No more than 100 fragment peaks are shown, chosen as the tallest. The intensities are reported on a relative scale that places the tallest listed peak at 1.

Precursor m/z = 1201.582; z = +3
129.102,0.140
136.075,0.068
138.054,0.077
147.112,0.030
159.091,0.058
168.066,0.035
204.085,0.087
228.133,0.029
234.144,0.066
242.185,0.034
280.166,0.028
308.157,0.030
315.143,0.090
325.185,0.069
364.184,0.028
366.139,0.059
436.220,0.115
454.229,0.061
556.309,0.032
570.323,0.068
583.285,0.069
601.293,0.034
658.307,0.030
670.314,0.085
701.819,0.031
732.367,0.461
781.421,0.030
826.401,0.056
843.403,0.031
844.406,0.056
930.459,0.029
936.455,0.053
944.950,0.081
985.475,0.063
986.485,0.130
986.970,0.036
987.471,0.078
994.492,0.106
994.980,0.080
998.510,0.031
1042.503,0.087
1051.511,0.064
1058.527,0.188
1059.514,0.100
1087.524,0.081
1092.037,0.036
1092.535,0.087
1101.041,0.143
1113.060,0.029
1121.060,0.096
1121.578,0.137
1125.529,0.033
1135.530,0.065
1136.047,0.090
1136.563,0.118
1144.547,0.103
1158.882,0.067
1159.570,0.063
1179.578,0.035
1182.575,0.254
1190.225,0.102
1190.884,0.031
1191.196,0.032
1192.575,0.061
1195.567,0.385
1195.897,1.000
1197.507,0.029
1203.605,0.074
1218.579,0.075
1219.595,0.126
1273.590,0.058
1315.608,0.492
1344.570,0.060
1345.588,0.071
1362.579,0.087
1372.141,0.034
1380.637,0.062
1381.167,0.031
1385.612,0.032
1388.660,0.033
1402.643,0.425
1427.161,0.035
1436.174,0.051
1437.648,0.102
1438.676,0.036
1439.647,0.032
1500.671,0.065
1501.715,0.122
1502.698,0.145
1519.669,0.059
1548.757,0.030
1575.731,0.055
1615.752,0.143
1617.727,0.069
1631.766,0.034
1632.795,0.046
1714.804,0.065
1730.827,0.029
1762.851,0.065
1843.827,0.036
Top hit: EPVQFKDC[Carbamidomethyl]GSVDGVIKEVNVSPC[Carbamidomethyl]PTQPC[Carbamidomethyl]QLSK
Certainty: 99%
Molecular formula: C153H248N42O52S3; Matched intensity: 67%; Precursor neutral mass: 3601.724 Da; Order taken from the database: E1-Q4, C8-D12, G13-I15, P24-T25, P27-L30
Assignments:
m/z 147.112: y1
m/z 234.144: y2
m/z 732.367: y6
m/z 1058.527: y9
m/z 1218.579: y10
m/z 1315.608: y11
m/z 658.307: y11^2
m/z 1402.643: y12
m/z 701.819: y12^2
m/z 1501.715: y13
m/z 1615.752: y14
m/z 1714.804: y15
m/z 1843.827: y16
m/z 986.485: y17^2
m/z 1121.060: y20^2
m/z 1437.648: y26^2
m/z 454.229: b4
m/z 601.293: b5
m/z 844.406: b7
m/z 1362.579: b12
m/z 1631.766: b15
m/z 944.950: b17^2
m/z 994.492: b18^2
m/z 1051.511: b19^2
m/z 1101.041: b20^2
m/z 1144.547: b21^2
m/z 1372.141: b25^2
m/z 1436.174: b26^2
m/z 129.102: y1-H2O
m/z 843.403: y7-NH3
m/z 1385.612: y12-NH3
m/z 1219.595: y22-NH3^2
m/z 308.157: b3-H2O
m/z 436.220: b4-H2O
m/z 583.285: b5-H2O
m/z 826.401: b7-H2O
m/z 1344.570: b12-H2O
m/z 1345.588: b12-NH3
m/z 1500.671: b14-H2O
m/z 936.455: b17-NH3^2
m/z 985.475: b18-H2O^2
m/z 1042.503: b19-H2O^2
m/z 1092.037: b20-H2O^2
m/z 1092.535: b20-NH3^2
m/z 1136.047: b21-NH3^2
m/z 1427.161: b26-H2O^2
m/z 1195.567: precursor-H2O^3
m/z 1195.897: precursor-NH3^3
m/z 228.133: int. VQ
m/z 242.185: int. IK
m/z 325.185: int. PVQ

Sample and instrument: The sample originates from Homo sapiens. Recorded for this sample: extract: whole proteome; method: triplex SILAC (light/medium/heavy), basic reversed-phase fractionation, Q Exactive; silac mix: light lenalidomide 1 uM, medium lenalidomide 10 uM, heavy DMSO; fraction: 06. Which fragmentation method? HCD.